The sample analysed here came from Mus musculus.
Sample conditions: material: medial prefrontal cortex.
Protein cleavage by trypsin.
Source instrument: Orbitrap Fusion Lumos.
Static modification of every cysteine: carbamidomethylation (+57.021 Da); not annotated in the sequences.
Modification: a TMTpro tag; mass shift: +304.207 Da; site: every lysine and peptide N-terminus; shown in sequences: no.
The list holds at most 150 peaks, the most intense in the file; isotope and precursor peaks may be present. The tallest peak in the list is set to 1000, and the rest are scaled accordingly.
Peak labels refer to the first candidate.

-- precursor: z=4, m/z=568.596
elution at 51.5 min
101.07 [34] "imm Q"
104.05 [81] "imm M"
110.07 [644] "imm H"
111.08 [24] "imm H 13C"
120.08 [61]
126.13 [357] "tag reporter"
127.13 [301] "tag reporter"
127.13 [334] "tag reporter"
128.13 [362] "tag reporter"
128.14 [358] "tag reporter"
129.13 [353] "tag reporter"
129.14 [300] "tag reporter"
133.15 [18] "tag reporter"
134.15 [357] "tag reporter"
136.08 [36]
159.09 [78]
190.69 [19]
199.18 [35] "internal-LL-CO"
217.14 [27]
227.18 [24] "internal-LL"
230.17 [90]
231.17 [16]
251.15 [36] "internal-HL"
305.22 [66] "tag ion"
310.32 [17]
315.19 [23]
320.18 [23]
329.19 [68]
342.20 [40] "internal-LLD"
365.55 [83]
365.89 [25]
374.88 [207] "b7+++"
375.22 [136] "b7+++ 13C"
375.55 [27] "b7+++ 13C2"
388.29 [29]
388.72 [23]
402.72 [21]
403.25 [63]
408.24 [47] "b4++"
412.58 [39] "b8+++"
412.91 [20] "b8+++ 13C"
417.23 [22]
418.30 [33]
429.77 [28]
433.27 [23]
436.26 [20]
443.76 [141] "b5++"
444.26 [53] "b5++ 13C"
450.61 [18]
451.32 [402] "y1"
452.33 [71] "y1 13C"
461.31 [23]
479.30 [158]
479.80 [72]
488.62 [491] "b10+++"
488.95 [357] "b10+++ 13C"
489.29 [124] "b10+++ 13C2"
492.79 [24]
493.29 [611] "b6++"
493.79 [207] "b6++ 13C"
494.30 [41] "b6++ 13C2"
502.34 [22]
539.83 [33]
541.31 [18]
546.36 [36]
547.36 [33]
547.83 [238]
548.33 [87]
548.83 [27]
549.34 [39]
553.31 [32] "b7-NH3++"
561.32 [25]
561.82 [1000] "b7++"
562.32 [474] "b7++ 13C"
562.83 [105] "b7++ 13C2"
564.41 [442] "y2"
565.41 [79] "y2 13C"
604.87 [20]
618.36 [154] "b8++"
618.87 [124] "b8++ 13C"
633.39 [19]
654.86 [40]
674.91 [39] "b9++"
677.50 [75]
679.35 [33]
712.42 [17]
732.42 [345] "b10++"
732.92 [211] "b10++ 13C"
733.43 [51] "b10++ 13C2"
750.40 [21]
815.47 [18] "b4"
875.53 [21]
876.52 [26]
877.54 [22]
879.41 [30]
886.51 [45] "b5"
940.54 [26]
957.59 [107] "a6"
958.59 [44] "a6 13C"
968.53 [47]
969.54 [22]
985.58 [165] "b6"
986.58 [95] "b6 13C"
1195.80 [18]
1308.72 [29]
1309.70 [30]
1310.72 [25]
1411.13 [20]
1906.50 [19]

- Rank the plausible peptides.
  1) RQPEAVHLLDMILK | 0.99

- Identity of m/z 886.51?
  m/z 886.51 represents b5, namely the first 5 residues (RQPEA), charge 1+.